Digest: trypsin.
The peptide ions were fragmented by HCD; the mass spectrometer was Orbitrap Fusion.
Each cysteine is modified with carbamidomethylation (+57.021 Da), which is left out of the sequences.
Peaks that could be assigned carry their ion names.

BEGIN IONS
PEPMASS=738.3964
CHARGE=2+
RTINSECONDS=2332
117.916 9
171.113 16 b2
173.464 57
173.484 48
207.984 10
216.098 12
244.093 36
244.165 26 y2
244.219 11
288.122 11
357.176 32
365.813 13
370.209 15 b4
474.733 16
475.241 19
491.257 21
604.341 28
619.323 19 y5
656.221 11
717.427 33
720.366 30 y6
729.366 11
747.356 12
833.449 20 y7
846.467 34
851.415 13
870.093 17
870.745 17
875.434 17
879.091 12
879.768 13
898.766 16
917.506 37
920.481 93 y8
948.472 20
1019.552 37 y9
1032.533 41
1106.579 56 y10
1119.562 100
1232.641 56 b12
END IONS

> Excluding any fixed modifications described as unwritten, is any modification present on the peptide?
None to report.

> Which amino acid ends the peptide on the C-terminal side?
That is lysine (K).

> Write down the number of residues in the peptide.
Peptide length = 14 residues.

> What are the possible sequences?
#1 LGAQSVSLTNNFPK [99%]

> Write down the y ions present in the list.
y2, y5, y6, y7, y8, y9 and y10.